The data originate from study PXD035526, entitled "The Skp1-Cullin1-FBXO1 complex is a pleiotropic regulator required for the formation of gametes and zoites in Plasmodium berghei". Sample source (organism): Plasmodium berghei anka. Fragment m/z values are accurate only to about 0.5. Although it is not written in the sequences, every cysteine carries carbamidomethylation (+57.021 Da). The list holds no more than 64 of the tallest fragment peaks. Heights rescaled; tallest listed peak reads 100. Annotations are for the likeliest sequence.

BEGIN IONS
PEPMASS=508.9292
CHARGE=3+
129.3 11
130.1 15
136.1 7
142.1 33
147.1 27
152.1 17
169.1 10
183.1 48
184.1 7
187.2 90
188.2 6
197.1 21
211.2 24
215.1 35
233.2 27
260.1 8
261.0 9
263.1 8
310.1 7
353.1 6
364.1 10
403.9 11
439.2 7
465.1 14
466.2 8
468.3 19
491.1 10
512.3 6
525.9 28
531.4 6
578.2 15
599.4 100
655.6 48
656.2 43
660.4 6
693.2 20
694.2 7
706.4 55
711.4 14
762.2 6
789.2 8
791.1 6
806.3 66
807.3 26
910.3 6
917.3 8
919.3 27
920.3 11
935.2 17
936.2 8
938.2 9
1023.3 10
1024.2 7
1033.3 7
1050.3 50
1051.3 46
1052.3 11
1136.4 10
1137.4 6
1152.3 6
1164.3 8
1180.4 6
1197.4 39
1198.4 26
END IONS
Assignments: 147.1 = y1; 187.2 = a2; 215.1 = b2; 260.1 = y2; 310.1 = b3-H2O; 353.1 = y5 2+; 403.9 = y6 2+; 468.3 = y7 2+; 525.9 = y8 2+; 599.4 = y9 2+; 655.6 = y10 2+; 706.4 = y11 2+; 806.3 = y6; 807.3 = y6 M+1; 917.3 = y7-H2O; 935.2 = y7; 936.2 = y7 M+1; 1033.3 = y8-NH3; 1050.3 = y8; 1180.4 = y9-NH3; 1197.4 = y9; 1198.4 = y9 M+1
Candidates:
* LTLFDETRECIK (99%)
Formula: C66H109N17O22S; Theoretical neutral mass: 1523.7654 Da; Error: +0.3 ppm; Bond coverage: 9 of 11; Measured neutral mass: 1523.766 Da